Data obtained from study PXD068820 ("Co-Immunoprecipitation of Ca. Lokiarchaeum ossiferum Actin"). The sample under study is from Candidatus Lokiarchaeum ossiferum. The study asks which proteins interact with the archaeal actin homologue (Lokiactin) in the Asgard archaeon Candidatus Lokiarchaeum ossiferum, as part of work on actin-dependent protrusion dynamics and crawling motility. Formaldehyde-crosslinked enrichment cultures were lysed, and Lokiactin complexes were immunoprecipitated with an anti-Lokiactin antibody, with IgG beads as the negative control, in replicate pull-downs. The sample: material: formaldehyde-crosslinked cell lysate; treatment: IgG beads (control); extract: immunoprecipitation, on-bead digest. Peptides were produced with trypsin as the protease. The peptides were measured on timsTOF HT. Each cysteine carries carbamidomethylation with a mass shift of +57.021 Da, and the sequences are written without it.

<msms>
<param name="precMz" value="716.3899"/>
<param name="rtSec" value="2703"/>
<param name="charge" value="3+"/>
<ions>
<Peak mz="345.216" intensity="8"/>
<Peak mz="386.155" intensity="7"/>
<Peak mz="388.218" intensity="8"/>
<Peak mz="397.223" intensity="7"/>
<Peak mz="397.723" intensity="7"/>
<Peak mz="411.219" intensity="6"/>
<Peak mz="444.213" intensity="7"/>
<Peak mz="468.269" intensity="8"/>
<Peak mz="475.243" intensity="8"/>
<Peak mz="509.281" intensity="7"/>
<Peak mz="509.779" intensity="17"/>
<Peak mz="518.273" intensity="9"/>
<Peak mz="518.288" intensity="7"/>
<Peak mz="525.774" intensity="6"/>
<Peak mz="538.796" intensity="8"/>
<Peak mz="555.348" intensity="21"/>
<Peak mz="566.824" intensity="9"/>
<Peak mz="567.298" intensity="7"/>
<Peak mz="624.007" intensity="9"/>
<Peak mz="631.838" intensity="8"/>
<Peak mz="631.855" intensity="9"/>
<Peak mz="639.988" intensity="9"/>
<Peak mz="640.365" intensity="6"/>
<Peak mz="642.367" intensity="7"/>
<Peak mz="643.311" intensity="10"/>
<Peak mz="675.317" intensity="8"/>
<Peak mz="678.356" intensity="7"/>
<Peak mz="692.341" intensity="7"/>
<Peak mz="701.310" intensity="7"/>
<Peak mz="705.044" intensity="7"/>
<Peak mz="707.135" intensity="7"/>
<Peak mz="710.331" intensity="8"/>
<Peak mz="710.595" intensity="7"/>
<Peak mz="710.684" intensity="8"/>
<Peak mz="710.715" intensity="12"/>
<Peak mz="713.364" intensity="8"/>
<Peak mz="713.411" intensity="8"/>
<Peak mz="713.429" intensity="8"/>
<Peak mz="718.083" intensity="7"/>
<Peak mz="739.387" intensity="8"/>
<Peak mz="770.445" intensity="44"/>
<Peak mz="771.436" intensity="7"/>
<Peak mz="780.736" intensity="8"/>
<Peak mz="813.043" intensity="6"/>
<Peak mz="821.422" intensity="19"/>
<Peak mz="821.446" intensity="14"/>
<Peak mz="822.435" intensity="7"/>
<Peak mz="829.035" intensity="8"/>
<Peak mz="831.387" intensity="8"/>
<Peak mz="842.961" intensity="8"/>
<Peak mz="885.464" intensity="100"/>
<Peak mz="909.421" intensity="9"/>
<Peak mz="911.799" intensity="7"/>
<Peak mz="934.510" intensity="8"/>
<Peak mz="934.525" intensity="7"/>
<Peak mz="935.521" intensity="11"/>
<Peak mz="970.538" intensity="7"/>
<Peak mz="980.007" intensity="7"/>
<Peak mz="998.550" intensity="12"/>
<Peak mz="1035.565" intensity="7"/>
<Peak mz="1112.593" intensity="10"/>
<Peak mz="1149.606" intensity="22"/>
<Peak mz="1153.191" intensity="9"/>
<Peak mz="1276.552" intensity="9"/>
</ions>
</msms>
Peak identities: y3 at 345.22 | b7^2+ at 411.22 | b9-H2O^2+ at 509.28 | b9^2+ at 518.29 | y5 at 555.35 | b11^2+ at 631.86 | prec-NH3^3+ at 710.72 | y7 at 713.41 | y8 at 770.45 | b7 at 821.42 | y9 at 885.46 | b8 at 934.53 | y10 at 998.55 | b9 at 1035.57 | y11 at 1112.59 | b10 at 1149.61
ID: VLTHCPIITNIN[+0.9840]GASPITPK (fairly confident, 90%)
Elemental formula: C95H159N25O29S
Monoisotopic mass: 2146.1456 Da
Precursor error: +1.0 ppm
Matched intensity: 44%
Cleavages seen: 9 of 19
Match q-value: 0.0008
From protein: OsmC family peroxiredoxin (NEF87_001101, A0ABY6HMS8)
Protein positions: 145-164
Organism: Candidatus Lokiarchaeum
Precursor neutral mass: 2146.148 Da